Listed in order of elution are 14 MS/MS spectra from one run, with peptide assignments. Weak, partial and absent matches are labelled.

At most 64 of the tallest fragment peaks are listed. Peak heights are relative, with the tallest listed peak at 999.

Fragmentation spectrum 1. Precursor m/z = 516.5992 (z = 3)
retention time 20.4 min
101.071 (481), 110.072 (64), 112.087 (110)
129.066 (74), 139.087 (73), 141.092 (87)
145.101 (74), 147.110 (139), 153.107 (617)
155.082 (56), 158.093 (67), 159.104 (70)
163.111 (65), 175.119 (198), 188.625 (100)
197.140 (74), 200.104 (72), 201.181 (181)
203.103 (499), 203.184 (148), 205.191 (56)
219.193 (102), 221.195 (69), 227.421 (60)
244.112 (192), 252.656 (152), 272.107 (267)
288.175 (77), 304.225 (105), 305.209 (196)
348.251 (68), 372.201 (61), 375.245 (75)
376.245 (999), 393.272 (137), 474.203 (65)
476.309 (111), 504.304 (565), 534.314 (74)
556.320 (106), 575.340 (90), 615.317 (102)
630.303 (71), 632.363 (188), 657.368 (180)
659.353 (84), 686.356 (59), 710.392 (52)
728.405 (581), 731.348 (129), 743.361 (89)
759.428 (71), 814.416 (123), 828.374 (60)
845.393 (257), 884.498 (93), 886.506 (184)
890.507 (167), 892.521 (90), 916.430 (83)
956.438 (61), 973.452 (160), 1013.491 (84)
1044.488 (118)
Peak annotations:
y2	203.103
y4	474.203
y5	630.303
y6	731.348
y7	845.393
y8	916.430
y9	973.452
y10	1044.488
b1	376.245
b2	504.304
b3	575.340
b4	632.363
y7-17	828.374
a1	348.251
a2	476.309
int(AGA)	200.104
int(NTR)	372.201
immonium Q	101.071
immonium R-17	112.087
Top hit: [+304.2054]-AQAGANTRPC[+71.0371]PS [more likely than not]
Precursor neutral mass: 1546.776 Da

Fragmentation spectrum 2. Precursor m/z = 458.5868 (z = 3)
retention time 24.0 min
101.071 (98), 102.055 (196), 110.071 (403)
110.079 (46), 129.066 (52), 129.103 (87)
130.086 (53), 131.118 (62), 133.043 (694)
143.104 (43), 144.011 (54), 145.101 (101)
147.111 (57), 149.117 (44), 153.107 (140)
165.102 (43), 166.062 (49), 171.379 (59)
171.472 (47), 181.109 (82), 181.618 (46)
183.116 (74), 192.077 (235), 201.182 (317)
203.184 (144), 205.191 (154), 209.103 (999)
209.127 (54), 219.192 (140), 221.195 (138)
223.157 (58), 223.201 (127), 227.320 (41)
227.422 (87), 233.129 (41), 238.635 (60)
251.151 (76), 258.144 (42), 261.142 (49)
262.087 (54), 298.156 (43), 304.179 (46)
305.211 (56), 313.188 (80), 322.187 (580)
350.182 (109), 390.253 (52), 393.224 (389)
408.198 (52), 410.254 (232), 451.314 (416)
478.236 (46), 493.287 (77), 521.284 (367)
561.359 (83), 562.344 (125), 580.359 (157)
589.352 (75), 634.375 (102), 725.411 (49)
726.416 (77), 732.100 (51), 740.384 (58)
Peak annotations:
y1	451.314
y2	580.359
y3	740.384
b2	209.103
b3	322.187
b4	393.224
b5	521.284
b5^2	261.142
b6	634.375
y2-18	562.344
b3-18	304.179
a2	181.109
a5	493.287
int(HI-28)	223.157
int(HI)	251.151
int(IAQ)	313.188
immonium Q	101.071
immonium E	102.055
immonium H	110.071
immonium C(cam)	133.043
whole tag	305.211
Top hit: AHIAQLC[+57.0215]EK[+304.2054] [almost certain]
Theoretical neutral mass: 1372.7440 Da
Matched intensity: 59%
Bonds covered: 7 of 8
Precursor neutral mass: 1372.739 Da
Order not shown by the fragments: A1-H2

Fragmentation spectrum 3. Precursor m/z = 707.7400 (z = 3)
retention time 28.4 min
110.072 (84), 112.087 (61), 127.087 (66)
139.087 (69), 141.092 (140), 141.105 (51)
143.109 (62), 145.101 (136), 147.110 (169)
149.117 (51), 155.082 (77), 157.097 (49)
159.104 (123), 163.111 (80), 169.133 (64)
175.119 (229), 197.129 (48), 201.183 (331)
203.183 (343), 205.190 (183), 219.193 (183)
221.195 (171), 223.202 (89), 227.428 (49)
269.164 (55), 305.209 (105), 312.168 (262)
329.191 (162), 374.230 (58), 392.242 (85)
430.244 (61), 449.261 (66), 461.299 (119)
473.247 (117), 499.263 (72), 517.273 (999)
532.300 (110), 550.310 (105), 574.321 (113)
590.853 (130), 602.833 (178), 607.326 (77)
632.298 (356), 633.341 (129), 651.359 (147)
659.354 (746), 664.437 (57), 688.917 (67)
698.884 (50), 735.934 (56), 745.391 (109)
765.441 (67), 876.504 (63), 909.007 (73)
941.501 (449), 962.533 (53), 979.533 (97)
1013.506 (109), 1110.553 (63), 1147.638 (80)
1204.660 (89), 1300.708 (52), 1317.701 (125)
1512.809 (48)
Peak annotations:
y1	175.119
y3	329.191
y4	430.244
y5	517.273
y6	632.298
y7	745.391
y9	941.501
y11^2	735.934
b1	392.242
b2	449.261
b3	550.310
b4	651.359
b6^2	590.853
b8^2	688.917
y3-17	312.168
y5-18	499.263
b3-18	532.300
b4-18	633.341
int(PG-28)	127.087
int(PG)	155.082
int(PV-28)	169.133
int(PV)	197.129
immonium R-17	112.087
whole tag	305.209
Top hit: [+304.2054]-SGTTPK[+304.2054]PVIN[+0.9840]STPGR [almost certain]
Theoretical neutral mass: 2120.2051 Da
Matched intensity: 45%
Bonds covered: 11 of 14
Precursor neutral mass: 2120.198 Da
Order not shown by the fragments: P5-K6, P7-V8, P13-G14

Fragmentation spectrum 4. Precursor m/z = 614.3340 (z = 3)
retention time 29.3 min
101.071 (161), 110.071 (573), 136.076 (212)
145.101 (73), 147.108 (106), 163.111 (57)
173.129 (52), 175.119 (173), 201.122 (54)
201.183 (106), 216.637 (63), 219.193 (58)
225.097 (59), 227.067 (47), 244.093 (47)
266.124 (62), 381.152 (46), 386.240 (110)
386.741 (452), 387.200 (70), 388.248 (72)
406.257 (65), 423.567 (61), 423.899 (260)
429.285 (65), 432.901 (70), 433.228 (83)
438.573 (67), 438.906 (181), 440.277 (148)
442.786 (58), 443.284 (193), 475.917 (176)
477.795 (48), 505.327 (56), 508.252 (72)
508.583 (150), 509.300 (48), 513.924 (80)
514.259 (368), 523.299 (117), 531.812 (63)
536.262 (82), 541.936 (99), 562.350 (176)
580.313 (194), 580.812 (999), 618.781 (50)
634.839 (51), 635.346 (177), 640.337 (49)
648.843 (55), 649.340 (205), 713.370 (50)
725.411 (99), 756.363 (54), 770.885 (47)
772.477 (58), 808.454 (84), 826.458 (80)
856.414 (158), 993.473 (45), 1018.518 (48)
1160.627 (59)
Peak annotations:
y1	175.119
y3^2	216.637
y6^2	387.200
b1	406.257
b2	505.327
b3	562.350
b4	725.411
b5	826.458
y6-17	756.363
b5-18	808.454
immonium Y	136.076
Top hit: [+304.2054]-TVGYTVAAPEDTRR picked at isotope +1 [highly likely]
Theoretical neutral mass: 1838.9793 Da
Matched intensity: 14%
Bonds covered: 8 of 13
Precursor neutral mass: 1839.980 Da (M+1 peak)
Order not shown by the fragments: V6-A8, P9-D11, T12-R13

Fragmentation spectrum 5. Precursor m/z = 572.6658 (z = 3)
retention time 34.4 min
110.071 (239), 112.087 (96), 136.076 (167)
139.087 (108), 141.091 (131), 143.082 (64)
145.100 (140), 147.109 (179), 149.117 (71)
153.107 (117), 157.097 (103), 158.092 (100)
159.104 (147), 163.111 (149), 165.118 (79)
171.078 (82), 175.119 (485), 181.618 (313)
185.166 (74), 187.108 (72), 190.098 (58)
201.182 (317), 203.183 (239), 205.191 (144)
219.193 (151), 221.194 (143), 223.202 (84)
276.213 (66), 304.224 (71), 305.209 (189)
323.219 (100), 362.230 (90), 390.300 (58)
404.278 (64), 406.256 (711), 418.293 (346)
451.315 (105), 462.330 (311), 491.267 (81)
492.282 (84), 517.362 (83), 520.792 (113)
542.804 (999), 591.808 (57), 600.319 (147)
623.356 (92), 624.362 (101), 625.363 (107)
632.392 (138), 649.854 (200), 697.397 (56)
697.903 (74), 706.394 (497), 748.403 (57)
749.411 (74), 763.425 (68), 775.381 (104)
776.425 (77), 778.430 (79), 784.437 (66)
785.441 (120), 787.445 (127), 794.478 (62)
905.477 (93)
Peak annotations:
y1	175.119
y5^2	492.282
y6^2	542.804
y7^2	600.319
y8^2	649.854
b1	418.293
b2	517.362
b3	632.392
b7^2	697.903
y1-17	158.092
y7-17^2	591.808
a1	390.300
int(TGD[+57.0215]K[+304.2054])	763.425
immonium R-17	112.087
Top hit: [+304.2054]-LVDTGD[+57.0215]K[+304.2054]FR [about even]
Precursor neutral mass: 1714.976 Da

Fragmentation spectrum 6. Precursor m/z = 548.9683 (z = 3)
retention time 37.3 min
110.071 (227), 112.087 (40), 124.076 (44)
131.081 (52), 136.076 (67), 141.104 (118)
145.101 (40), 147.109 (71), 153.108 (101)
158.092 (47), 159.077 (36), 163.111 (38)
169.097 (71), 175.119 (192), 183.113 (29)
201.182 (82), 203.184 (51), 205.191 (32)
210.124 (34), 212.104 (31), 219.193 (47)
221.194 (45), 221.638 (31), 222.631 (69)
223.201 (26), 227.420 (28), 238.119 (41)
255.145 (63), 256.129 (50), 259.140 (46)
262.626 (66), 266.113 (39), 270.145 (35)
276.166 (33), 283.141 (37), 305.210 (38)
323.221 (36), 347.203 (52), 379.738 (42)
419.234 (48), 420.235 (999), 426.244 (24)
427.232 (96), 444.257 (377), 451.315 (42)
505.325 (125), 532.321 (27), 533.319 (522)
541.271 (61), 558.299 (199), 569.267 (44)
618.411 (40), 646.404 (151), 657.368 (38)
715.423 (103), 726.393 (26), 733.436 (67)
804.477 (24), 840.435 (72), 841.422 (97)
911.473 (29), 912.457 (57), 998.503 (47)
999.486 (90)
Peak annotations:
y1	175.119
y2	276.166
y3	347.203
y4	444.257
y4^2	222.631
y5	558.299
y6	657.368
y8	841.422
y9	912.457
y10	999.486
b1	420.235
b2	533.319
b3	646.404
b4	733.436
b5	804.477
y1-17	158.092
y2-17	259.140
y4-18	426.244
y4-17	427.232
y5-17	541.271
y7-18	726.393
b4-18	715.423
a2	505.325
a3	618.411
int(SA-28)	131.081
int(PA-28)	141.104
int(SA)	159.077
int(PA)	169.097
int(NP)	212.104
int(PAT)	270.145
int(NPA)	283.141
immonium R-17	112.087
whole tag	305.210
Top hit: [+304.2054]-DLLSAN[-17.0265]SVNPATR [more likely than not]
Precursor neutral mass: 1643.883 Da

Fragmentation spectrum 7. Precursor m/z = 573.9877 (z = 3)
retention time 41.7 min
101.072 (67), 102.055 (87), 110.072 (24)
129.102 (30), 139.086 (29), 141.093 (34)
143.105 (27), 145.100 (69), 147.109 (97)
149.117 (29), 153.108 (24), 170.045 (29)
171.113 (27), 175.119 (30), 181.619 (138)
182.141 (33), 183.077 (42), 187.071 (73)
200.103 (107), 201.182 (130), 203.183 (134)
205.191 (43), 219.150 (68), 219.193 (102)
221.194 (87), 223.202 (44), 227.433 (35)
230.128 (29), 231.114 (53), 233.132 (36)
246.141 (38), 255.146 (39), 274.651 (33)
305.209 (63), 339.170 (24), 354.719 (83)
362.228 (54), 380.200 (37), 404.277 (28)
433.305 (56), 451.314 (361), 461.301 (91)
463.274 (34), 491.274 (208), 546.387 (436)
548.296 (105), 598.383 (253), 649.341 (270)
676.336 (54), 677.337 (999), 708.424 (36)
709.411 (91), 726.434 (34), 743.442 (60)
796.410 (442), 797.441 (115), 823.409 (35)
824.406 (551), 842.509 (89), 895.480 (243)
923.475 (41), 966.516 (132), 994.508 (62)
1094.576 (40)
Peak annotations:
y1	451.314
y2	598.383
y3	726.434
b1	491.274
b2	548.296
b3	677.337
b4	824.406
b5	923.475
b6	994.508
y1-18	433.305
y3-17	709.411
a3	649.341
a4	796.410
a5	895.480
a6	966.516
int(VA)	171.113
int(GE)	187.071
int(AQ)	200.103
immonium Q	101.072
immonium E	102.055
whole tag	305.209
Top hit: [+304.2054]-E[+57.0215]GEFVAQFK[+304.2054] [highly likely]
Theoretical neutral mass: 1718.9453 Da
Matched intensity: 61%
Bonds covered: 8 of 8
Precursor neutral mass: 1718.941 Da
Order not shown by the fragments: none

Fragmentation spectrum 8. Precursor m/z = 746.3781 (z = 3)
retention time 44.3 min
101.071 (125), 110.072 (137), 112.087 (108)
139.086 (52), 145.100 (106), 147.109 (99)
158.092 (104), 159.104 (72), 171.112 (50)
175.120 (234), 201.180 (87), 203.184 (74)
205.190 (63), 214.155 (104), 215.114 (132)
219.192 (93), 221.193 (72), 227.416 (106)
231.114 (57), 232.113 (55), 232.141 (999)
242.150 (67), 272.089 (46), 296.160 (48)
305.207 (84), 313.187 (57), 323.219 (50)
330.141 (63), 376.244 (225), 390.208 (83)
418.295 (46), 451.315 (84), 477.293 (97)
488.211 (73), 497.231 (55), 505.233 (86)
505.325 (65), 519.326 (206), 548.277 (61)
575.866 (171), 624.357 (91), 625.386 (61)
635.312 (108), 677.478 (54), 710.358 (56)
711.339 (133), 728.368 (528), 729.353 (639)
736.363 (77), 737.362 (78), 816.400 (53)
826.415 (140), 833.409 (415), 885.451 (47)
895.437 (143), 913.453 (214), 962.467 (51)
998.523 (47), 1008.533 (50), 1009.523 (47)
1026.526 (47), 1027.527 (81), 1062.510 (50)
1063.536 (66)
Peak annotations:
y1	175.120
y2	232.141
y6	548.277
y7	635.312
y8	736.363
y9	833.409
y11	1062.510
b1	376.244
b2	477.293
b3	624.357
b5	826.415
b6	913.453
b7	1026.526
y1-17	158.092
y2-17	215.114
y9-17	816.400
b6-18	895.437
b7-18	1008.533
immonium Q	101.071
immonium R-17	112.087
y8 iso1	737.362
b7 iso1	1027.527
Top hit: [+304.2054]-ATFSDSLFTQPTSAGSTGR picked at isotope +2 [almost certain]
Theoretical neutral mass: 2234.1122 Da
Matched intensity: 46%
Bonds covered: 13 of 18
Precursor neutral mass: 2236.112 Da (M+2 peak)
Order not shown by the fragments: S4-D5, T9-Q10, A14-T17

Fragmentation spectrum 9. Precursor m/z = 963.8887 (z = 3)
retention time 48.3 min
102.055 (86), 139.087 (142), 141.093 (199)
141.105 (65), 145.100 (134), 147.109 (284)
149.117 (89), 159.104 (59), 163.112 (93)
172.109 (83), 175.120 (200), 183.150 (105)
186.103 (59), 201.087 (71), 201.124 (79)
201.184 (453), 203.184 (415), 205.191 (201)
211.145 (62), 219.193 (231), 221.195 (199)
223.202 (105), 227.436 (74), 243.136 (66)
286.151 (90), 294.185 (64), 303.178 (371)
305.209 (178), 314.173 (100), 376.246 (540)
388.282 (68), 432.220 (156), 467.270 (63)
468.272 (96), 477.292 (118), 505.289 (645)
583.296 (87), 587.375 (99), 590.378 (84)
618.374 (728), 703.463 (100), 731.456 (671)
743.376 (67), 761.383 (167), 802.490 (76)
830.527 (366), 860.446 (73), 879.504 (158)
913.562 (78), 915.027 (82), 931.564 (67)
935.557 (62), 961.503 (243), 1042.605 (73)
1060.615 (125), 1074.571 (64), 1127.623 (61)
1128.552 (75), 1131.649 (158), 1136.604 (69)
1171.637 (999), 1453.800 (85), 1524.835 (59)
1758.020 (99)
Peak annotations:
y1	175.120
y2	303.178
y3	432.220
y6	761.383
y7	860.446
y8	961.503
y9	1074.571
y10	1171.637
y13	1758.020
y13^2	879.504
y14^2	915.027
b1	376.246
b2	505.289
b3	618.374
b4	731.456
b5	830.527
b6	931.564
b7	1060.615
b8	1131.649
y2-17	286.151
y6-18	743.376
y18-17^2	1127.623
b6-18	913.562
b7-18	1042.605
a2	477.292
a3	590.378
a4	703.463
int(PI-28)	183.150
int(EA)	201.087
int(VT)	201.124
int(PI)	211.145
immonium E	102.055
Top hit: [+304.2054]-AELLVTEAPGK[+304.2054]PITVTVEEQR picked at isotope +1 [almost certain]
Theoretical neutral mass: 2887.6480 Da
Matched intensity: 63%
Bonds covered: 16 of 20
Precursor neutral mass: 2888.644 Da (M+1 peak)
Order not shown by the fragments: P9-K11, T16-E18

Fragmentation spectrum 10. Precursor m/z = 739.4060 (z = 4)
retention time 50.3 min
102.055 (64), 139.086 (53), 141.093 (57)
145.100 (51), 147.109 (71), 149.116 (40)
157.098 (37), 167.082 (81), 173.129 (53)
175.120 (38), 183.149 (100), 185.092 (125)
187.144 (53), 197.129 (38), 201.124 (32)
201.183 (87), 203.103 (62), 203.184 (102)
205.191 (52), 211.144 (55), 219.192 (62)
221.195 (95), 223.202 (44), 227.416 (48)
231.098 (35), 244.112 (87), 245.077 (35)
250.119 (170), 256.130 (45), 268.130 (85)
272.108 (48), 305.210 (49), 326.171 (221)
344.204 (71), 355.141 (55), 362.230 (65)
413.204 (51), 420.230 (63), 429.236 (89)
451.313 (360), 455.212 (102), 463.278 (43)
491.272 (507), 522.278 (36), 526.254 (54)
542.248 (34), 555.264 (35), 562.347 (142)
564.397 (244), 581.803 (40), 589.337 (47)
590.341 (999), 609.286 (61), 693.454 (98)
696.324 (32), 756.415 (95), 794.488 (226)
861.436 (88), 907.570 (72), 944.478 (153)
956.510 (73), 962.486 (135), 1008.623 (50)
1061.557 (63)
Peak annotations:
y1	451.313
y2	564.397
y4	794.488
y5	907.570
y6	1008.623
b1	362.230
b2	491.272
b3	590.341
b5	861.436
b6	962.486
b7	1061.557
b6-18	944.478
a2	463.278
a3	562.347
int(SP-28)	157.098
int(SP-18)	167.082
int(PL-28)	183.149
int(SP)	185.092
int(VP)	197.129
int(TV)	201.124
int(TT)	203.103
int(PL)	211.144
int(TE)	231.098
int(DE)	245.077
int(EVP)	326.171
int(PLDE)	455.212
immonium E	102.055
whole tag	305.210
Top hit: [+304.2054]-GEVPC[+71.0371]TVTTASPLDEATLTELK[+304.2054] [about even]
Precursor neutral mass: 2953.595 Da

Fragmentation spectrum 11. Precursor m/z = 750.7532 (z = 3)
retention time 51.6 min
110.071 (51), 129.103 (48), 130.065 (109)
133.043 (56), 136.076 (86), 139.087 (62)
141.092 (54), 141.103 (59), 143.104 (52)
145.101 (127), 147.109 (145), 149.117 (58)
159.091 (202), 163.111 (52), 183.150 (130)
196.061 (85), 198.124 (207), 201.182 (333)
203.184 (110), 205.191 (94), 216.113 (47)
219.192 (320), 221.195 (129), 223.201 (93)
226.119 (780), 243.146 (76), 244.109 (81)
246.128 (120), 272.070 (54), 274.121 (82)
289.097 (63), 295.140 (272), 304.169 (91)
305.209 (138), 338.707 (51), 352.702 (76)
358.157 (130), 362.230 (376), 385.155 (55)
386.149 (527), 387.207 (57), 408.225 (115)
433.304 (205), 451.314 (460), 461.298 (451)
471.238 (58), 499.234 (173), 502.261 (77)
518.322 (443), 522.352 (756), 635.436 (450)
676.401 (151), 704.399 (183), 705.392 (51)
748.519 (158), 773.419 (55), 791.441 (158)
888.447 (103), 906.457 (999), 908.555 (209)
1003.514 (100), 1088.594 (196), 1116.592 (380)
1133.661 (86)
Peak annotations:
y1	451.314
y2	522.352
y3	635.436
y4	748.519
y5	908.555
y7	1133.661
b1	362.230
b2	461.298
b3	518.322
b4	704.399
b6	906.457
b7	1003.514
b8	1116.592
b6-18	888.447
a2	433.304
a4	676.401
a8	1088.594
int(PQ-28)	198.124
int(PQ)	226.119
int(C[+57.0215]L-28)	246.128
int(C[+57.0215]L)	274.121
int(QC[+57.0215])	289.097
int(PQC[+57.0215])	386.149
int(C[+57.0215]LI)	387.207
int(LPQC[+57.0215])	499.234
immonium C(cam)	133.043
immonium W	159.091
whole tag	305.209
Top hit: [+304.2054]-GVGWSDPLPQC[+57.0215]LIAK[+304.2054] picked at isotope +1 [highly likely]
Theoretical neutral mass: 2248.2499 Da
Matched intensity: 69%
Bonds covered: 12 of 14
Precursor neutral mass: 2249.238 Da (M+1 peak)
Order not shown by the fragments: S5-D6, P9-Q10

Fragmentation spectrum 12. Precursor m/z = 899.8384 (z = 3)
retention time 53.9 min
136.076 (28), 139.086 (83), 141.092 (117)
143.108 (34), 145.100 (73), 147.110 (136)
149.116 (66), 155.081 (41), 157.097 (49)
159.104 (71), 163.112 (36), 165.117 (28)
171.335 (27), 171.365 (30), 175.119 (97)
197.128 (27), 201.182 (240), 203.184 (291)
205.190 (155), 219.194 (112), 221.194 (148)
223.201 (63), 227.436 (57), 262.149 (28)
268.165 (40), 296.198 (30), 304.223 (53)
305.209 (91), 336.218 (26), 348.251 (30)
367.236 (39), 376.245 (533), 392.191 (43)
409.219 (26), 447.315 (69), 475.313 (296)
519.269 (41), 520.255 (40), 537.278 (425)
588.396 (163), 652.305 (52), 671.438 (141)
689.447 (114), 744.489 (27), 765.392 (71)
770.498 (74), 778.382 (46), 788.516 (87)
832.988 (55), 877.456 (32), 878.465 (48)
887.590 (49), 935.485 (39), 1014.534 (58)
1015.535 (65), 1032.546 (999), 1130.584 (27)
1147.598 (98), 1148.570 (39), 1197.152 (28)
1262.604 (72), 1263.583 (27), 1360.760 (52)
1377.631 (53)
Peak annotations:
y1	175.119
y2	262.149
y3	409.219
y4	537.278
y5	652.305
y6	765.392
y7	878.465
y8	935.485
y9	1032.546
y11	1262.604
y12	1377.631
b1	376.245
b2	475.313
b3	588.396
b4	689.447
b5	788.516
b6	887.590
b10^2	832.988
y3-17	392.191
y4-18	519.269
y4-17	520.255
y9-18	1014.534
y9-17	1015.535
b4-18	671.438
b5-18	770.498
a1	348.251
a2	447.315
int(PG)	155.081
int(PGI)	268.165
int(K[+304.2054]DDD)	778.382
Top hit: [+304.2054]-AVLTVVK[+304.2054]DDDPGILDQFSR picked at isotope +1 [almost certain]
Theoretical neutral mass: 2695.5006 Da
Matched intensity: 61%
Bonds covered: 17 of 18
Precursor neutral mass: 2696.493 Da (M+1 peak)
Order not shown by the fragments: none

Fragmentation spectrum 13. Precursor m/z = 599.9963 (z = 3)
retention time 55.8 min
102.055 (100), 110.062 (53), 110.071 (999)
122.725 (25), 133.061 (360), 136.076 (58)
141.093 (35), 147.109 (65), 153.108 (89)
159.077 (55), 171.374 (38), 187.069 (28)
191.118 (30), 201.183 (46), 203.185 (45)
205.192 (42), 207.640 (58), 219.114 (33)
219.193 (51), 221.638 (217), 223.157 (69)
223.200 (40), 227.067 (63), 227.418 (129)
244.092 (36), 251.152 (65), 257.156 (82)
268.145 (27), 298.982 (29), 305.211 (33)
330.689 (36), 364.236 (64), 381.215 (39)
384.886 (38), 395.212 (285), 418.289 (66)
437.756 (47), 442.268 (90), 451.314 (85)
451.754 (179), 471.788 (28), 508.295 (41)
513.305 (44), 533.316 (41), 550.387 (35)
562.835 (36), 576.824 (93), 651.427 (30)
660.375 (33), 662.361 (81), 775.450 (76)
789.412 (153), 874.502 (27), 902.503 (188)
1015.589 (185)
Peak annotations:
y1	133.061
b1	442.268
b1^2	221.638
b2	513.305
b2^2	257.156
b3	660.375
b3^2	330.689
b4	789.412
b4^2	395.212
b5	902.503
b5^2	451.754
b6	1015.589
b6^2	508.295
b7^2	576.824
y2-18	244.092
a5	874.502
int(TG)	159.077
int(GE)	187.069
int(AF-28)	191.118
int(AF)	219.114
immonium E	102.055
immonium H	110.071
whole tag	305.211
Top hit: [+304.2054]-HAFEIIHLLTGEN [almost certain]
Theoretical neutral mass: 1796.9728 Da
Matched intensity: 66%
Bonds covered: 8 of 12
Precursor neutral mass: 1796.967 Da
Order not shown by the fragments: L8-E12

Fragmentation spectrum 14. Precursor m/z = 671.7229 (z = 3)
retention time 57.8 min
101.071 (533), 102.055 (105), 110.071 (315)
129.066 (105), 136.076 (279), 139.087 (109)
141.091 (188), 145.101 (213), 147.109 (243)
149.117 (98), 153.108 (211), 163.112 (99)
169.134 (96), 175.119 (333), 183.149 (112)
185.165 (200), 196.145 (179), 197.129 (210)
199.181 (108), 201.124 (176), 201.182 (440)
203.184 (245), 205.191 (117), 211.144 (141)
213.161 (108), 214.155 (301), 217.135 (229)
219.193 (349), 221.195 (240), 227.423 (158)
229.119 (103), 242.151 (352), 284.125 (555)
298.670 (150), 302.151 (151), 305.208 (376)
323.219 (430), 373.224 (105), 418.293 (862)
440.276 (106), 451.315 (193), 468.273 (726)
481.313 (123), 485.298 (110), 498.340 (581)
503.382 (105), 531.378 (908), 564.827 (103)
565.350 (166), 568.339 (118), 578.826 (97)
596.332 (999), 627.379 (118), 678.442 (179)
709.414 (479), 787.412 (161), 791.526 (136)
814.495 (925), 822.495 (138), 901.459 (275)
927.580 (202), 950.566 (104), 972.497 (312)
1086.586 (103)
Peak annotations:
y1	175.119
y4	498.340
y5	627.379
y6	787.412
y7	901.459
y8	972.497
b1	418.293
b2	531.378
b5	814.495
b6	927.580
y4-17	481.313
a2	503.382
int(PAD)	284.125
immonium E	102.055
Top hit: [+304.2054]-LLPADILANC[+57.0215]EPLLR picked at isotope +1 [almost certain]
Theoretical neutral mass: 2011.1443 Da
Matched intensity: 33%
Bonds covered: 10 of 14
Precursor neutral mass: 2012.147 Da (M+1 peak)
Order not shown by the fragments: P3-D5, P12-L14

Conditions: The biological source of the sample is Capra hircus. Conditions of this sample: strain: Anhui white goat; material: ovary; itraq mix: prepubertal and pubertal ovaries. Proteolysis: trypsin. These spectra were measured on Q Exactive HF.